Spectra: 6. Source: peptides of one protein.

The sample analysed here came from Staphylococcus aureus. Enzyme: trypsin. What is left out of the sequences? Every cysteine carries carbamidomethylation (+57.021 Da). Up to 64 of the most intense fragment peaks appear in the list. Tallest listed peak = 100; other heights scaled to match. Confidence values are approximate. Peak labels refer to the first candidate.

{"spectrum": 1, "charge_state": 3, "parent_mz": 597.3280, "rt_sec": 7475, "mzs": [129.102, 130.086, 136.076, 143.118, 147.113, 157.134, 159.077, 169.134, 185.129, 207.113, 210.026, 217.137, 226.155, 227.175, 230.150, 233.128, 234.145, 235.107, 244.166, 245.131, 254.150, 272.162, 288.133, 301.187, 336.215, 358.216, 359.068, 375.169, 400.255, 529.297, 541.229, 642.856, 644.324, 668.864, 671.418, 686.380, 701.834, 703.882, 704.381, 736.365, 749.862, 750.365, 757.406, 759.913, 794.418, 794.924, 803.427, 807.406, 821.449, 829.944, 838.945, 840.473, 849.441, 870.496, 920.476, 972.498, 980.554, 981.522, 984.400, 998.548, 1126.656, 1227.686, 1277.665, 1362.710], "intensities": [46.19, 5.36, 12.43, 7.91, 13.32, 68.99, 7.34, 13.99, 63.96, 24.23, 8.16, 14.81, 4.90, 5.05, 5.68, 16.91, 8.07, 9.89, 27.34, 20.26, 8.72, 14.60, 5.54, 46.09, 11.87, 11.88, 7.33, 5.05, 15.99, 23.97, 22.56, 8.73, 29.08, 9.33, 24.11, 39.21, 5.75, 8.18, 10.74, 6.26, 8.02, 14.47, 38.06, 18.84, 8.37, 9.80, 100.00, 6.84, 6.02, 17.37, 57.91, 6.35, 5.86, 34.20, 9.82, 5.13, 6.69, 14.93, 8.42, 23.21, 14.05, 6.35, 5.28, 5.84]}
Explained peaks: 147.113 y1, 244.166 y2, 301.187 y3, 400.255 y4, 529.297 y5, 644.324 y6, 757.406 y7, 870.496 y8, 998.548 y9, 1126.656 y10, 1227.686 y11, 642.856 y12²⁺, 686.380 y13²⁺, 759.913 y14²⁺, 803.427 y15²⁺, 838.945 y16²⁺, 185.129 b2, 272.162 b3, 920.476 b9, 129.102 y1-H2O, 130.086 y1-NH3, 226.155 y2-H2O, 980.554 y9-H2O, 981.522 y9-NH3, 794.418 y15-H2O²⁺, 794.924 y15-NH3²⁺, 829.944 y16-H2O²⁺, 254.150 b3-H2O, 157.134 a2, 159.077 AS internal, 207.113 SF-CO internal, 227.175 LL internal, 230.150 TK internal, 235.107 SF internal
Peptide candidates:
#1 IASFSGTKQLLDEVGPK 0.99

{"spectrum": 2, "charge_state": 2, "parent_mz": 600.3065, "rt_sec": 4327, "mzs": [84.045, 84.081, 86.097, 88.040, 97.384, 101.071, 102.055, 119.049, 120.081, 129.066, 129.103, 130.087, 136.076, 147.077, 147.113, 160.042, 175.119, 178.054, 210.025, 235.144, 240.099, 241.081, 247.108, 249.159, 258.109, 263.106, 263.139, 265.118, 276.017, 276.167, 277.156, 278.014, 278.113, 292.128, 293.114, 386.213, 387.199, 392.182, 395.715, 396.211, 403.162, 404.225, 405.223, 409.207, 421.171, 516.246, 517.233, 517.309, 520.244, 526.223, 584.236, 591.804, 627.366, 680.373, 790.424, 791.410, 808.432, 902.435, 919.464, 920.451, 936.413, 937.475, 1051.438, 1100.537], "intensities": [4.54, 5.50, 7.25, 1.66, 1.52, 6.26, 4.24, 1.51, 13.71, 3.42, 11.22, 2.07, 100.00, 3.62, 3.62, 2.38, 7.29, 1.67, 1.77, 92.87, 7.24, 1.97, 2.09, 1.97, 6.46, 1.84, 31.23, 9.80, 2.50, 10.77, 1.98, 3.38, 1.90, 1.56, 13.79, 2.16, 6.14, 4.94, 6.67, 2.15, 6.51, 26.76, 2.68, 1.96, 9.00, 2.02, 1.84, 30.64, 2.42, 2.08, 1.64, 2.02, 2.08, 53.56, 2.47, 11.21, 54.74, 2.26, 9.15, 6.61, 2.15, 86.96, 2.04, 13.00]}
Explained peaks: 175.119 y1, 276.167 y2, 404.225 y3, 517.309 y4, 680.373 y5, 808.432 y6, 937.475 y7, 1100.537 y8, 263.139 b2, 392.182 b3, 520.244 b4, 386.213 y3-H2O, 387.199 y3-NH3, 790.424 y6-H2O, 791.410 y6-NH3, 395.715 y6-H2O²⁺, 919.464 y7-H2O, 920.451 y7-NH3, 235.144 a2, 240.099 EQ-H2O internal, 249.159 YI-CO internal, 258.109 EQ internal, 265.118 YE-CO internal, 277.156 YI internal, 292.128 QY internal, 293.114 YE internal, 403.162 YEQ-H2O internal, 421.171 YEQ internal, 584.236 YEQY internal, 84.045 immonium E-H2O, 86.097 immonium L/I, 101.071 immonium Q, 102.055 immonium E, 136.076 immonium Y
Peptide candidates:
#1 VYEQYIQTR 0.99

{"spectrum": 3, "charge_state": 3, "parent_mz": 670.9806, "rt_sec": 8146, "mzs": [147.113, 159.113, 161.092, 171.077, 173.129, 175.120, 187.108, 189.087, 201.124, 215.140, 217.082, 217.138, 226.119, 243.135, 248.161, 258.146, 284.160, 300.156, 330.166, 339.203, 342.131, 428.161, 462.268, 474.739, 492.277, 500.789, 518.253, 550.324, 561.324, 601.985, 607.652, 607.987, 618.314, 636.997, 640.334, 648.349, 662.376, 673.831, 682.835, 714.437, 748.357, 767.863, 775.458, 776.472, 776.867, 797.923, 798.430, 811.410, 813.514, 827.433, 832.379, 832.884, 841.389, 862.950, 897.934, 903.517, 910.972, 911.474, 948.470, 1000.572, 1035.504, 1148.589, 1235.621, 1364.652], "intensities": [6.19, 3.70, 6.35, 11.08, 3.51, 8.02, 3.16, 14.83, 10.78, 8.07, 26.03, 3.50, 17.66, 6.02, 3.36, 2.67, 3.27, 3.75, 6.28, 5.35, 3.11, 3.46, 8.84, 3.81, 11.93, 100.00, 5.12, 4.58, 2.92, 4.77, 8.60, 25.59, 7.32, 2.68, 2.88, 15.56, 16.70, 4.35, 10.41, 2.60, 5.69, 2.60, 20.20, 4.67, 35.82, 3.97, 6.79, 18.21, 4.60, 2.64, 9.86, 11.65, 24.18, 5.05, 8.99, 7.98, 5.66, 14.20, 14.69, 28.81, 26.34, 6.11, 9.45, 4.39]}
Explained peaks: 175.120 y1, 462.268 y4, 648.349 y5, 811.410 y6, 948.470 y7, 474.739 y7²⁺, 1035.504 y8, 518.253 y8²⁺, 1148.589 y9, 1235.621 y10, 618.314 y10²⁺, 682.835 y11²⁺, 748.357 y12²⁺, 776.867 y13²⁺, 841.389 y14²⁺, 897.934 y15²⁺, 217.082 b2, 330.166 b3, 673.831 y11-H2O²⁺, 767.863 y13-H2O²⁺, 832.379 y14-H2O²⁺, 189.087 a2, 173.129 SL-CO internal, 201.124 SL internal, 215.140 IE-CO internal, 243.135 IE internal, 300.156 IEG internal, 832.884 y14-H2O²⁺ isotope
Peptide candidates:
#1 TDIEGMESLSHYWSTVR 0.99

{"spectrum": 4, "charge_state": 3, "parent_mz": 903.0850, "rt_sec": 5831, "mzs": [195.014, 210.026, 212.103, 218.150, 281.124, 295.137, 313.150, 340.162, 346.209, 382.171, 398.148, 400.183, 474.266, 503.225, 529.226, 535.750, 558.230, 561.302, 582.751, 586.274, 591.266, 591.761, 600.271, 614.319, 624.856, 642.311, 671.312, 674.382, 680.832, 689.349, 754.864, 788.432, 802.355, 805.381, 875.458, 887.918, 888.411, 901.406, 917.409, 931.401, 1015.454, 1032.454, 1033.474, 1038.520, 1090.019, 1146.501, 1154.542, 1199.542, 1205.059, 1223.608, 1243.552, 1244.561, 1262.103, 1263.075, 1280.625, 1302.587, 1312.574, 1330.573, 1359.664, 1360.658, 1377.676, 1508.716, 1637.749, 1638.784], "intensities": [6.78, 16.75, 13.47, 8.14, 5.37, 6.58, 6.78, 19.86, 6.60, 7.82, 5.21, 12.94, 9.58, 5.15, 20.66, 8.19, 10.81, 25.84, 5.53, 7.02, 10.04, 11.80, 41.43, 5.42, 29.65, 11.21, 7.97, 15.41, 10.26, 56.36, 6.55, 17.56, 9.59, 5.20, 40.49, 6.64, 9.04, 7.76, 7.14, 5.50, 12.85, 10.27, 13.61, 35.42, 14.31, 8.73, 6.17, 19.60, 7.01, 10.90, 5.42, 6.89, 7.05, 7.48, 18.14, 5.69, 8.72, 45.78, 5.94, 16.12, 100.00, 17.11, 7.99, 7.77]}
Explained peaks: 218.150 y2, 346.209 y3, 474.266 y4, 561.302 y5, 674.382 y6, 788.432 y7, 875.458 y8, 1038.520 y9, 1223.608 y11, 1280.625 y12, 1377.676 y13, 689.349 y13²⁺, 1508.716 y14, 754.864 y14²⁺, 1637.749 y15, 887.918 y16²⁺, 1033.474 y18²⁺, 1090.019 y19²⁺, 1154.542 y20²⁺, 1205.059 y21²⁺, 400.183 b4, 529.226 b5, 642.311 b6, 805.381 b7, 535.750 b9²⁺, 1199.542 b10, 600.271 b10²⁺, 1330.573 b11, 1359.664 y13-H2O, 1360.658 y13-NH3, 680.832 y13-NH3²⁺, 281.124 b3-H2O, 382.171 b4-H2O, 591.266 b10-H2O²⁺, 591.761 b10-NH3²⁺, 1312.574 b11-H2O, 614.319 a6, 1302.587 a11, 212.103 PN internal, 313.150 PNT internal, 340.162 PGGQ internal, 398.148 HEM internal, 503.225 PGGQY internal, 558.230 YQHE internal, 888.411 y16²⁺ isotope
Peptide candidates:
#1 SPNTEIYQHEMPGGQYSNLSQQAK 0.99

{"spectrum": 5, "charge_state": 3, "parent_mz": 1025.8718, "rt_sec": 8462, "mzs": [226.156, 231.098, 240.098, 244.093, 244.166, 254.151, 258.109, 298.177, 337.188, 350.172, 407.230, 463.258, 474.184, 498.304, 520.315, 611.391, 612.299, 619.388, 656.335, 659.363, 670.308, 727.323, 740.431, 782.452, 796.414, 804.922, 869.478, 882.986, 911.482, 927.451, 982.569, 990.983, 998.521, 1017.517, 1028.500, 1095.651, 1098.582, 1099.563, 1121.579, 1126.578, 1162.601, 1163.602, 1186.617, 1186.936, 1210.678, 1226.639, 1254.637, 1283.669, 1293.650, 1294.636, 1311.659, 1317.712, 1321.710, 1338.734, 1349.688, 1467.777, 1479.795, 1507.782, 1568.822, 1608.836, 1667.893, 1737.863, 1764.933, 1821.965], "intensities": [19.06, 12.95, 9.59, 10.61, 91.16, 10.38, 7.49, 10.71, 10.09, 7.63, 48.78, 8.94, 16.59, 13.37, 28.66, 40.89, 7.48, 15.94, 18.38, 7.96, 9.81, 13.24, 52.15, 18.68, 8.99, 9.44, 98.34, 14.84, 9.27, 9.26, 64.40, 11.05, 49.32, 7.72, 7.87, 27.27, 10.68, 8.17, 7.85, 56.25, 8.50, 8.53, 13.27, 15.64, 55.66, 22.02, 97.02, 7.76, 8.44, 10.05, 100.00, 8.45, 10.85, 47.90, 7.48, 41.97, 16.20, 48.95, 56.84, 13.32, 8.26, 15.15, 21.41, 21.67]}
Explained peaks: 244.166 y2, 407.230 y3, 520.315 y4, 619.388 y5, 782.452 y6, 982.569 y8, 1095.651 y9, 1210.678 y10, 1338.734 y11, 1467.777 y12, 1568.822 y13, 1667.893 y14, 1764.933 y15, 882.986 y15²⁺, 1821.965 y16, 911.482 y16²⁺, 498.304 b4, 611.391 b5, 740.431 b6, 869.478 b7, 998.521 b8, 1126.578 b9, 1254.637 b10, 1311.659 b11, 656.335 b11²⁺, 1507.782 b13, 1608.836 b14, 804.922 b14²⁺, 1737.863 b15, 990.983 b17²⁺, 226.156 y2-H2O, 1321.710 y11-NH3, 1293.650 b11-H2O, 1294.636 b11-NH3, 796.414 b14-NH3²⁺, 1098.582 a9, 1226.639 a10, 1283.669 a11, 1479.795 a13, 231.098 TE internal, 240.098 EQ-H2O internal, 244.093 QD internal, 254.151 GPV internal, 258.109 EQ internal, 298.177 PVT internal, 350.172 SYV internal, 463.258 ISYV internal, 474.184 TEQD internal, 670.308 PVTEQD internal
Peptide candidates:
#1 VRELLEEEQQGPVTEQDIISYVLYPK 0.99

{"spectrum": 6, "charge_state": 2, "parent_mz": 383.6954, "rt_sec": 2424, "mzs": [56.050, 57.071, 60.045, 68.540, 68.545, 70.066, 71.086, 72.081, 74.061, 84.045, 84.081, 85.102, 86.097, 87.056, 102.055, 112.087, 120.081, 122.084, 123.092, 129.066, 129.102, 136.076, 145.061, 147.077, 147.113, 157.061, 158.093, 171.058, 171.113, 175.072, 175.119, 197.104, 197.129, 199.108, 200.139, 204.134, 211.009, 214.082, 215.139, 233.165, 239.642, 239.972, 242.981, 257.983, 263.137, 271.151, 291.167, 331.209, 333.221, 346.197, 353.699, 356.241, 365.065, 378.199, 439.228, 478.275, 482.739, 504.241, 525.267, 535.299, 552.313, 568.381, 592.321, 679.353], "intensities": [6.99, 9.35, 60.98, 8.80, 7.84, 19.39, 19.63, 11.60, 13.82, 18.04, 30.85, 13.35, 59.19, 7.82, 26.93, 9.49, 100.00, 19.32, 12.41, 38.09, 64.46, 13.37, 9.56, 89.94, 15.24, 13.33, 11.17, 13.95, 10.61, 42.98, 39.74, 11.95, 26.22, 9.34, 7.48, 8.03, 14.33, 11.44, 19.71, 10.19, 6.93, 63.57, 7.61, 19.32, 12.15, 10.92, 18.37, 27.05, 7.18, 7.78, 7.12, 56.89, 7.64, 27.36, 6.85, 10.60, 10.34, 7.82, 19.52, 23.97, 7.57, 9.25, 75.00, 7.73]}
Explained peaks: 175.119 y1, 331.209 y3, 478.275 y4, 239.642 y4²⁺, 535.299 y5, 592.321 y6, 679.353 y7, 175.072 b2, 158.093 y1-NH3, 157.061 b2-H2O, 214.082 b3-H2O, 60.045 a1, 147.077 a2, 72.081 immonium V, 112.087 immonium R-NH3, 120.081 immonium F
Peptide candidates:
#1 SSGGFGVR 0.99

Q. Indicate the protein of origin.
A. Pyruvate carboxylase (pycA, A0A0H3JRU9).

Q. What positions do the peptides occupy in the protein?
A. SSGGFGVR (368-375), IASFSGTKQLLDEVGPK (505-521), TDIEGMESLSHYWSTVR (796-812), SPNTEIYQHEMPGGQYSNLSQQAK (824-847), VRELLEEEQQGPVTEQDIISYVLYPK (958-983), VYEQYIQTR (984-992).

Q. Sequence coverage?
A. Of 1150 residues, they cover 101 (9%).